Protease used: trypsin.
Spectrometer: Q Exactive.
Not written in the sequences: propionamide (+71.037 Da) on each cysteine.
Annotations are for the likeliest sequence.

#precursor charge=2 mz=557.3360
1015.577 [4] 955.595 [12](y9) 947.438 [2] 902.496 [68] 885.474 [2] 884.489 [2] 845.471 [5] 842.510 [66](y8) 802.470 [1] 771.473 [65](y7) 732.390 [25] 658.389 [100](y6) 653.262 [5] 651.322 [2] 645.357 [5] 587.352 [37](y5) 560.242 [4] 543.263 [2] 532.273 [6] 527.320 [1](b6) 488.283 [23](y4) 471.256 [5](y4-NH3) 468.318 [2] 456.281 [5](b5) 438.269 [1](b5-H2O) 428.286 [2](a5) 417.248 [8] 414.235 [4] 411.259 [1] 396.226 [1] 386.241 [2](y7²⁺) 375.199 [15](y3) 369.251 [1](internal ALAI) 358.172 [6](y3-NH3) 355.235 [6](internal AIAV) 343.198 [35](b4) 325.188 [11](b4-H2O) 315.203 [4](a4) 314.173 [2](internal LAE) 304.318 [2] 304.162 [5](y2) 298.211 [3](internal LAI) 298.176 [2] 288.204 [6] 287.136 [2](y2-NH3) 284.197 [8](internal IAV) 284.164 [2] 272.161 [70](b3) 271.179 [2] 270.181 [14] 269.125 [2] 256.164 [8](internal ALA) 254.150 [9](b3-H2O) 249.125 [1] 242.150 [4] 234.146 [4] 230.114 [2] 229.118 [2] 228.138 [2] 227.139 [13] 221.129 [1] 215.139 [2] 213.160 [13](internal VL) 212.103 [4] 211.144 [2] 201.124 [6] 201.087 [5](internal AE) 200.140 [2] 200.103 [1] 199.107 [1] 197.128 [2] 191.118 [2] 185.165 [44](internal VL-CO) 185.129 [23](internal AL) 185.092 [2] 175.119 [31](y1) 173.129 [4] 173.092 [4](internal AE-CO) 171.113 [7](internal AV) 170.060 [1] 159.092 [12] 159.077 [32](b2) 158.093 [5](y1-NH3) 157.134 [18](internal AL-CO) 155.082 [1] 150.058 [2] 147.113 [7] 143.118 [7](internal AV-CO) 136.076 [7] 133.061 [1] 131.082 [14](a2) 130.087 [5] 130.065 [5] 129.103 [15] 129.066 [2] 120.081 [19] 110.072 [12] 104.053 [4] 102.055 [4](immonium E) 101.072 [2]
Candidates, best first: {"SALAIAVLAER": "almost certain, 99%"}
PTMs: none
Share of listed intensity explained: 68%
Bonds covered: 9 of 10
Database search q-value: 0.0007
Precursor neutral mass: 1112.657 Da